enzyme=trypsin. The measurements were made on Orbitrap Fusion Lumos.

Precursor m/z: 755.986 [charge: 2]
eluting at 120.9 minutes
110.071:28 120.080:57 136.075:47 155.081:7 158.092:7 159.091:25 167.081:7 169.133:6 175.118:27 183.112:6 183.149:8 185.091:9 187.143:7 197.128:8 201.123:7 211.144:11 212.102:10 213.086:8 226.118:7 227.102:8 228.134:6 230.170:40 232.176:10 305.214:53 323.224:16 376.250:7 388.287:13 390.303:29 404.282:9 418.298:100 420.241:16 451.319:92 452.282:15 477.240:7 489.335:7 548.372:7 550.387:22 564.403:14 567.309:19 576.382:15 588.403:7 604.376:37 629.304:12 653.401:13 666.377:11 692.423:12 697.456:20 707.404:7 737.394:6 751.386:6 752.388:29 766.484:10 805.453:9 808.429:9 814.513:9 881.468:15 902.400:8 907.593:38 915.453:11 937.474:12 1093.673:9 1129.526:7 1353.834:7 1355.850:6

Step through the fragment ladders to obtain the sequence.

Precursor m/z = 755.986, charge = 2+, neutral mass = 1509.957 Da.

y series read C-terminus first; origin at water plus a proton (19.018):
y1 451.319: +432.301 = K(+304.21)
y2 550.387: +99.068 = V
y3 697.456: +147.069 = F
y5 907.593: +210.137 = tentatively L/I + P, order unknown
y6 1093.673: +186.080 = W
Step from the final y ion to the whole peptide (MH+): 417.29 = L/I with the terminal +304.21

b series from the N-terminal end, starting value H+ (1.007):
b1 418.298: +417.291 = L/I with the terminal +304.21
b2 604.376: +186.078 = W
b4 814.513: +210.137 = tentatively L/I + P, order unknown
Final b -> MH+ less water: 678.44 = residues not identified by this step

Combined: [TMTpro]-LW<gap 210.137>FVK[TMTpro]. These steps give only the mass of each gap. Any L could be I.

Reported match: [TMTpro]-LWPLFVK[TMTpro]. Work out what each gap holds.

Gap 210.137 -> PL (210.137)
Its calculated mass is 1509.957 Da, and the precursor gives 1509.957.

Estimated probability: 95%
Marked peaks: 418.298 (b1); 451.319 (y1); 120.080 (immonium F); 305.214 (cleaved tag); 907.593 (y5); 604.376 (b2); 390.303 (a1); 159.091 (immonium W); 550.387 (y2); 697.456 (y3); 576.382 (a2); 211.144 (internal PL); 1093.673 (y6); 814.513 (b4); 183.149 (internal PL-CO)
Likely interfering peptide: [TMTpro]-FAGGDYTTTIEAFISASGR/3 at m/z 756.72, with 175.118 (y1); 477.240 (y5); 737.394 (y7); 752.388 (b5); 808.429 (y8); 915.453 (b6); 937.474 (y9)